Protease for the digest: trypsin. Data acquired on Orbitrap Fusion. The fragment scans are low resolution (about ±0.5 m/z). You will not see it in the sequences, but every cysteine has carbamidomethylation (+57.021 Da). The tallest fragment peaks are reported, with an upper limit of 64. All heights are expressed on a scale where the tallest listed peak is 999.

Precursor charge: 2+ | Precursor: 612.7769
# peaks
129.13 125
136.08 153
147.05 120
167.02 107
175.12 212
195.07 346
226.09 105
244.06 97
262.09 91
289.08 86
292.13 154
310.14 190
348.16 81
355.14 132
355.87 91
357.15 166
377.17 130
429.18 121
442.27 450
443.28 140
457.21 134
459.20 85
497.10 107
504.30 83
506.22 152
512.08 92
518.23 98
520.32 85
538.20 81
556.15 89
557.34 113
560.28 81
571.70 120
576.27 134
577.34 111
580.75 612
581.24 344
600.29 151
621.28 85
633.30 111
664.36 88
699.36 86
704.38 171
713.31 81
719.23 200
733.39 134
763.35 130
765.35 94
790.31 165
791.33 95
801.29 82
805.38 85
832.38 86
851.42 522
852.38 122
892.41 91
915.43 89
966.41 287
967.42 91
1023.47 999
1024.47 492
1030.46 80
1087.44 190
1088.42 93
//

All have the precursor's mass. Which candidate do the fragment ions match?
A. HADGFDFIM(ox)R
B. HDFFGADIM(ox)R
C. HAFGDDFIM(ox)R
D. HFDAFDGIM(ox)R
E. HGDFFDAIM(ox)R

(E)
Per candidate, the matched b and y ions number 3 for A, 4 for B, 4 for C, 4 for D and 11 for E.

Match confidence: 99%
Interpreted peaks:
ion	m/z
a2	167.02
y1	175.12
b2	195.07
b3-H2O	292.13
b3	310.14
a4	429.18
b4	457.21
y4	506.22
a5	576.27
y5	621.28
b6	719.23
b7	790.31
b7 isotope	791.33
y7	915.43
y8	1030.46
y9	1087.44
y9 isotope	1088.42